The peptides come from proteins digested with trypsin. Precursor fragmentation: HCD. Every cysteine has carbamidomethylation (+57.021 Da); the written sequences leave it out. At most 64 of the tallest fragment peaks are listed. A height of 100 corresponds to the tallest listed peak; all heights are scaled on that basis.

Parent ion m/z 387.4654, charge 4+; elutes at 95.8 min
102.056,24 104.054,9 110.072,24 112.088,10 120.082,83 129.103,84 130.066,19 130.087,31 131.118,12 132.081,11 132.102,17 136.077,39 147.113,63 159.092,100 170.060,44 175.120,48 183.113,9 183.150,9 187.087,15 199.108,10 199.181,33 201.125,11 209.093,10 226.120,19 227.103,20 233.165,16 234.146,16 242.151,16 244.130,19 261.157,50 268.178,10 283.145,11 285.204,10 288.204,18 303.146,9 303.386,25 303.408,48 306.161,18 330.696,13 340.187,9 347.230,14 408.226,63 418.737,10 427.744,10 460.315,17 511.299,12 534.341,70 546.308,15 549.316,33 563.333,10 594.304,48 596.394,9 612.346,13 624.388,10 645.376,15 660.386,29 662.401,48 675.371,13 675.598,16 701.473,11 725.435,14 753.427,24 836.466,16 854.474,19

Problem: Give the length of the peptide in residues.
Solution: A total of 12 residues.

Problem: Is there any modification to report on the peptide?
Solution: No modifications to list.

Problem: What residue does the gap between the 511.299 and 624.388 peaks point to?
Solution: The peaks are 113.089 apart, matching leucine or isoleucine (L/I) with residue mass 113.084.

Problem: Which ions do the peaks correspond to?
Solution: 147.113 = y1 +K, 261.157 = y2 +N, 408.226 = y3 +F, 594.304 = y4 +W, 285.204 = b2 +KR, 511.299 = b4 +PE, 624.388 = b5 +L, 753.427 = b6 +E, 854.474 = b7 +T, 427.744 = b7^2, 129.103 = y1-18, 130.087 = y1-17, 244.130 = y2-17, 268.178 = b2-17, 836.466 = b7-18, 418.737 = b7-18^2, 596.394 = a5, 725.435 = a6, 340.187 = internal PEL, 102.056 = imm(E), 112.088 = imm(R-17), 120.082 = imm(F), 159.092 = imm(W)

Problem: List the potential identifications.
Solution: KRPELETVWFNK - 0.99

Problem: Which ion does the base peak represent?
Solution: For m/z 159.092, the assignment is imm(W): the immonium ion of tryptophan.

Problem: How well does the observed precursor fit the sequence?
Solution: The calculated m/z comes out at 387.4649, for an error of +1.4 ppm.

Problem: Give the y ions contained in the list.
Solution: y1, y2, y3 and y4.

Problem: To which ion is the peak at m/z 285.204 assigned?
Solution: Identity of m/z 285.204: b2 - the first 2 residues (KR), charge 1+.